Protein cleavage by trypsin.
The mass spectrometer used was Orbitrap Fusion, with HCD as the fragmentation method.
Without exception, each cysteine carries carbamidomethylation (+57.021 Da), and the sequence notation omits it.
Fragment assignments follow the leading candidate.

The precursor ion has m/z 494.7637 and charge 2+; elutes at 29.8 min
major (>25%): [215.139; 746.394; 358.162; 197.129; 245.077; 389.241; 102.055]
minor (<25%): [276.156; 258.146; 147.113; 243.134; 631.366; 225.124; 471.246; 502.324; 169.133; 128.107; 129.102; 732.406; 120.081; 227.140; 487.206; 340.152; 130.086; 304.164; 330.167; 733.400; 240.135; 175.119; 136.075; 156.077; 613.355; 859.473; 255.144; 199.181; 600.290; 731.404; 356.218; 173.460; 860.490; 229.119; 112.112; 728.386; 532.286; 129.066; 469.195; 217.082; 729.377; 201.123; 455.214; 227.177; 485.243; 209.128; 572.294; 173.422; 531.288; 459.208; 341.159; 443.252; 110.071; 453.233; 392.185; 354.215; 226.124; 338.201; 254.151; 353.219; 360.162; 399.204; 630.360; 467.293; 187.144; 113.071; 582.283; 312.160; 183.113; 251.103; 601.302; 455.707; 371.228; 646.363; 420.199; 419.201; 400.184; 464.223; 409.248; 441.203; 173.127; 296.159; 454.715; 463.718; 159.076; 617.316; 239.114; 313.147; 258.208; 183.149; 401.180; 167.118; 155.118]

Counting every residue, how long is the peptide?
Residues: 8.

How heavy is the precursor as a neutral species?
987.513 Da, found by subtracting 1.00728 from the m/z and multiplying the difference by 2.

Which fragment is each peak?
147.113,y1
276.156,y2
389.241,y3
502.324,y4
631.366,y5
746.394,y6
859.473,y7
243.134,b2
358.162,b3
487.206,b4
600.290,b5
129.102,y1-H2O
130.086,y1-NH3
258.146,y2-H2O
371.228,y3-H2O
613.355,y5-H2O
728.386,y6-H2O
729.377,y6-NH3
225.124,b2-H2O
340.152,b3-H2O
469.195,b4-H2O
582.283,b5-H2O
102.055,a1
215.139,a2
330.167,a3
459.208,a4
572.294,a5
199.181,int(IL-CO)
201.123,int(LD-CO)
217.082,int(DE-CO)
227.177,int(IL)
229.119,int(LD)
245.077,int(DE)
356.218,int(EIL)
471.246,int(LDEI)

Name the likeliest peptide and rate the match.
(ac)-SLDEILEK
Chance of being right: 85%
Could also be: none close